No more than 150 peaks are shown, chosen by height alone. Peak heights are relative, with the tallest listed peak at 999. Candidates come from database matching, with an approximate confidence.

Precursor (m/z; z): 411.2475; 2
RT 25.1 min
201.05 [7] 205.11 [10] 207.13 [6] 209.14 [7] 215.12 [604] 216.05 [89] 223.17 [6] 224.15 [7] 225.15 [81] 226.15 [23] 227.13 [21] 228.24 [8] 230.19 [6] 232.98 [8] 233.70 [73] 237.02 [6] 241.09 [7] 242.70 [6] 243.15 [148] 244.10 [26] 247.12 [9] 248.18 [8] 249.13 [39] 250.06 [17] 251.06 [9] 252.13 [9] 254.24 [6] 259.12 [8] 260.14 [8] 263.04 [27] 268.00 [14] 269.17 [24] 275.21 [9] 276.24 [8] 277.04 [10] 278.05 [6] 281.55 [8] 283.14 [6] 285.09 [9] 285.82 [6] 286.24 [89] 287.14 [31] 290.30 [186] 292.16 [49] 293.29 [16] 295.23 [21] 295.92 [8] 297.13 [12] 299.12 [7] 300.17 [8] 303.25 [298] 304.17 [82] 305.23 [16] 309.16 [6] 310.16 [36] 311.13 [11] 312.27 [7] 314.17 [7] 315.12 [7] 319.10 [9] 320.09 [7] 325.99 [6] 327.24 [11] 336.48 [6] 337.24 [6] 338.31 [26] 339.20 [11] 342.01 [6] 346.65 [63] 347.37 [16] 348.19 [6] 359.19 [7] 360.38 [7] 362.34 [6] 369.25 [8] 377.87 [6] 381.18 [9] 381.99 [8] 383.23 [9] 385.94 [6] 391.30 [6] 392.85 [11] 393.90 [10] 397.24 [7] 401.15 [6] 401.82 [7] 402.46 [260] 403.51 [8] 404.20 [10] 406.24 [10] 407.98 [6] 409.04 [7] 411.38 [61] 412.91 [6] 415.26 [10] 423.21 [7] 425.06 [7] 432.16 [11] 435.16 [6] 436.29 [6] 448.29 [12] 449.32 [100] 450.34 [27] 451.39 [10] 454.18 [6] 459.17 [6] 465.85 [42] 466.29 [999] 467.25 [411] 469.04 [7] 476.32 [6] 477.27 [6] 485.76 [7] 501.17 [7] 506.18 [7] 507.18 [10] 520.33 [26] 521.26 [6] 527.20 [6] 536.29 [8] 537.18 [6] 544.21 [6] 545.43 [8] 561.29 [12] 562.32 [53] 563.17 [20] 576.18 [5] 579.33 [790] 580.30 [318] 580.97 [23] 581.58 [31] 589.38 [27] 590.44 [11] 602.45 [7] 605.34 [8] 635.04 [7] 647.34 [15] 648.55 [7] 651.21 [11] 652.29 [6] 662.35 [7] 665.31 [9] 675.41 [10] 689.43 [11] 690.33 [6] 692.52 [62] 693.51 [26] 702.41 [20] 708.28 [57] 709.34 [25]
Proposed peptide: KNLYVGK (confidence 0.99)
Mods: none; Formula: C38H64N10O10; Mass error: -0.3 ppm; Intensity explained: 71%; Bond coverage: 3 of 6; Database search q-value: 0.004; Species: Arabidopsis thaliana; Measured neutral mass: 820.480 Da; Peptide ends: one end was not made by the enzyme
Ion assignments: 466.29 (y4), 579.33 (y5), 215.12 (a2), 467.25 (y4+i), 580.30 (y5+i), 303.25 (y3), 402.46 (p-H2O²⁺), 290.30 (y5²⁺), 243.15 (b2), 449.32 (y4-NH3), 286.24 (y3-NH3), 225.15 (b2-H2O), 233.70 (y4²⁺), 562.32 (y5-NH3), 450.34 (y4-NH3+i), 563.17 (y5-NH3+i)

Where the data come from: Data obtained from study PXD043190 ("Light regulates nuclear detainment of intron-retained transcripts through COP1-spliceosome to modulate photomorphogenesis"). organism=Arabidopsis thaliana. Digestion: trypsin. Run on Orbitrap Fusion, fragmented with HCD. Fragment m/z values are accurate only to about 0.5.